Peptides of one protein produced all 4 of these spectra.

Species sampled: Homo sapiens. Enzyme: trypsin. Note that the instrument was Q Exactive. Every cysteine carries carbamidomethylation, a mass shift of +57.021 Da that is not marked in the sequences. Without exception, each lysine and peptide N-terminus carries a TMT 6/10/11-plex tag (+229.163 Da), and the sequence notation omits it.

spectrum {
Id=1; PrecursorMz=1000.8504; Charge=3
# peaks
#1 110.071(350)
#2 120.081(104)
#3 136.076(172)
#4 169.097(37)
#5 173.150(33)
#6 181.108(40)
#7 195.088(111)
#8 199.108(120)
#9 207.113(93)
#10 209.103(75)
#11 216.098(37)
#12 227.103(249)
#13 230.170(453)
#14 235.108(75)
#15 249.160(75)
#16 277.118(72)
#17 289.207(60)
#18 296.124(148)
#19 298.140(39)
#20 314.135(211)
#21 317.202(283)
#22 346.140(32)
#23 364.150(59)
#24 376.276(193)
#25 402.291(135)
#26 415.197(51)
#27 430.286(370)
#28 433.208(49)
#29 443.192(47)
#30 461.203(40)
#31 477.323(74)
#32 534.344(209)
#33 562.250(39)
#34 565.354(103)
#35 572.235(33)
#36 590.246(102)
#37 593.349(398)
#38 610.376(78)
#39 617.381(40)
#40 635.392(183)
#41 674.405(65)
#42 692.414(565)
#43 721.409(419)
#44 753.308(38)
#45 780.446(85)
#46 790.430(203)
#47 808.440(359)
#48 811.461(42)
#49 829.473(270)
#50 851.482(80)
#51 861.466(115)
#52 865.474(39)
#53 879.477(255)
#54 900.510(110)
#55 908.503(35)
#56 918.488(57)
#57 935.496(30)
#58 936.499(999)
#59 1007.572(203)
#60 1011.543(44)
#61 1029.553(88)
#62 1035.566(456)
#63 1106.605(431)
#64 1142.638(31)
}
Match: SLYQSAGVAPESFEYIEAHGTGTK
Estimated confidence: 99%
Assignments:
Imm-H 110.07
Imm-F 120.08
Imm-Y 136.08
int. AP 169.10
int. AH-CO 181.11
int. HG 195.09
int. PE-CO 199.11
int. SF-CO 207.11
int. AH 209.10
int. QS 216.10
int. PE 227.10
cleaved tag 230.17
int. SF 235.11
int. FE 277.12
a1 289.21
int. PES-H2O 296.12
int. APE 298.14
int. PES 314.14
b1 317.20
int. ESF-H2O 346.14
int. ESF 364.15
y1 376.28
a2 402.29
b2 430.29
int. PESF 461.20
y2 477.32
y3 534.34
a3 565.35
int. PESFE 590.25
b3 593.35
y4-H2O 617.38
y4 635.39
y5-H2O 674.41
y5 692.41
b4 721.41
int. PESFEY 753.31
a5 780.45
b5-H2O 790.43
b5 808.44
y6-H2O 811.46
y6 829.47
a6 851.48
b6-H2O 861.47
b6 879.48
y7 900.51
a7 908.50
b7-H2O 918.49
b7 936.50
a8 1007.57
y8-H2O 1011.54
y8 1029.55
b8 1035.57
b9 1106.61
y9 1142.64

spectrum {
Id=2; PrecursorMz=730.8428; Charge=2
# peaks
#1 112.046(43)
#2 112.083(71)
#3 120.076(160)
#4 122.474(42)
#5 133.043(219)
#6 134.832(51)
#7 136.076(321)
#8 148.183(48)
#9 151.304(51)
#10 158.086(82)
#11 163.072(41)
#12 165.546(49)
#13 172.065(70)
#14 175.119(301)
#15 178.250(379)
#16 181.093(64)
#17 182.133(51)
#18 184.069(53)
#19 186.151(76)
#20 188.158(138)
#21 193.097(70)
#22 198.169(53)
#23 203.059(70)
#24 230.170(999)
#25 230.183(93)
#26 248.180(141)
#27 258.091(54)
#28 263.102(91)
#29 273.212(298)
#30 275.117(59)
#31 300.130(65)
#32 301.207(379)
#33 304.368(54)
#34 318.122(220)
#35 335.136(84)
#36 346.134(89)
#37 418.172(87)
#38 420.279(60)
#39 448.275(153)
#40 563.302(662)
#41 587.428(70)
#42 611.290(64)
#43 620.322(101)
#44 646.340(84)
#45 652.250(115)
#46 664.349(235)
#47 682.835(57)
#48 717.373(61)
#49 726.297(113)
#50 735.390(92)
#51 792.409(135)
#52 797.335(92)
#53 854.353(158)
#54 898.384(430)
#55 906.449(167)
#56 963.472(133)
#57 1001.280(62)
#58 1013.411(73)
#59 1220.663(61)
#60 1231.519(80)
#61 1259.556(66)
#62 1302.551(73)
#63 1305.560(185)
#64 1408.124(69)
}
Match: AFDTAGNGYCR
Estimated confidence: 99%
Assignments:
Imm-C(cam) 133.04
Imm-Y 136.08
y1 175.12
cleaved tag 230.17
int. FD 263.10
a1 273.21
int. AGNG 300.13
b1 301.21
y2-NH3 318.12
int. NGY 335.14
a2 420.28
b2 448.28
b3 563.30
b4-H2O 646.34
y5-NH3 652.25
b4 664.35
b5-H2O 717.37
y6 726.30
b5 735.39
b6 792.41
y7 797.34
y8 898.38
b7 906.45
b8 963.47
y9 1013.41

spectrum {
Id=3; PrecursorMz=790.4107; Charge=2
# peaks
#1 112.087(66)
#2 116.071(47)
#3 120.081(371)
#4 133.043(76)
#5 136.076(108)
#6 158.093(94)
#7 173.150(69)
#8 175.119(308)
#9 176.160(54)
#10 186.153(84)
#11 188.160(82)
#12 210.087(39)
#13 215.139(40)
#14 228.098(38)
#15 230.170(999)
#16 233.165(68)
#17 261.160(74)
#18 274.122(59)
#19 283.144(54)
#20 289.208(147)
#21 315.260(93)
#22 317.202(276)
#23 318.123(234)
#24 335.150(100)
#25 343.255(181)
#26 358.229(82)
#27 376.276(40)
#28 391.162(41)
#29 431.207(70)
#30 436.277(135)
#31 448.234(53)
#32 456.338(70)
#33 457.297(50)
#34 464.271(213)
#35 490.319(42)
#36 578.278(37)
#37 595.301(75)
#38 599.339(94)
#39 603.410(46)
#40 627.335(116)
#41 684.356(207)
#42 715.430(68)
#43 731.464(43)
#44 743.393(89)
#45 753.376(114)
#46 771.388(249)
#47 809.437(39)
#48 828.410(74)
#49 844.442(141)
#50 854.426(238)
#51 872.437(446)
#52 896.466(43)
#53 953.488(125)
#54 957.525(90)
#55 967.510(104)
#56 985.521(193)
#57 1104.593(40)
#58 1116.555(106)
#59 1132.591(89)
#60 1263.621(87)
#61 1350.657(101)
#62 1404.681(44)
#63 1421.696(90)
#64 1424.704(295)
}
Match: SFYGSTLFLCR
Estimated confidence: 99%
Assignments:
Imm-R-NH3 112.09
Imm-F 120.08
Imm-C(cam) 133.04
Imm-Y 136.08
y1-NH3 158.09
y1 175.12
int. TL 215.14
cleaved tag 230.17
int. LF-CO 233.17
int. LF 261.16
int. LC 274.12
a1 289.21
b1 317.20
y2-NH3 318.12
y2 335.15
y3-NH3 431.21
a2 436.28
y3 448.23
b2 464.27
y4-NH3 578.28
y4 595.30
a3 599.34
b3 627.34
b4 684.36
a5 743.39
b5-H2O 753.38
b5 771.39
y6 809.44
a6 844.44
b6-H2O 854.43
b6 872.44
y7 896.47
y8 953.49
a7 957.53
b7-H2O 967.51
b7 985.52
a8 1104.59
y9 1116.56
b8 1132.59
y10 1263.62

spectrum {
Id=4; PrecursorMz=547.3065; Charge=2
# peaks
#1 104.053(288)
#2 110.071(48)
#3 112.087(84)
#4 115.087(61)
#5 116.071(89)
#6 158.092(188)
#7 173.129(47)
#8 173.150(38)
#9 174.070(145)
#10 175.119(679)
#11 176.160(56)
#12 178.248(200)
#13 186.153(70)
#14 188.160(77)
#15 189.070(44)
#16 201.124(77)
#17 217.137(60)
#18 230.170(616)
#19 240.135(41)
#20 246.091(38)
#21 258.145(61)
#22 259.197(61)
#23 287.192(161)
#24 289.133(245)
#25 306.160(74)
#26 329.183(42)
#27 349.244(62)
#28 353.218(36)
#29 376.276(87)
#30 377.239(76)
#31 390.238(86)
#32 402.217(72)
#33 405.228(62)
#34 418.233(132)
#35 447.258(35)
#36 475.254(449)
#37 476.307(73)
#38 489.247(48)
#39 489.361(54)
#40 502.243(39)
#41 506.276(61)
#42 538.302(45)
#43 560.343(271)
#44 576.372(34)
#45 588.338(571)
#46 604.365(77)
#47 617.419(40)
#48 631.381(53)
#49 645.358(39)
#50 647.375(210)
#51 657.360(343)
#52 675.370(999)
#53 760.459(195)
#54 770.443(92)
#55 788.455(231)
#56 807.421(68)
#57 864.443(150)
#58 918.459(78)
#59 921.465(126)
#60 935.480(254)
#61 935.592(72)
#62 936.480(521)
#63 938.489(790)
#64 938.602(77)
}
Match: GMGLSLMR
Estimated confidence: 99%
Assignments:
Imm-M 104.05
Imm-R-NH3 112.09
y1-NH3 158.09
int. LS-CO 173.13
y1 175.12
int. MG 189.07
int. LS 201.12
cleaved tag 230.17
int. GLS-H2O 240.14
int. GLS 258.15
a1 259.20
b1 287.19
y2-NH3 289.13
y2 306.16
a2 390.24
y3-NH3 402.22
b2 418.23
a3 447.26
b3 475.25
y4-NH3 489.25
y4 506.28
precursor-H2O 2+ 538.30
a4 560.34
b4 588.34
a5 647.38
b5-H2O 657.36
b5 675.37
a6 760.46
b6-H2O 770.44
b6 788.46
y7 807.42

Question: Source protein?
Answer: Fatty acid synthase (FASN, P49327).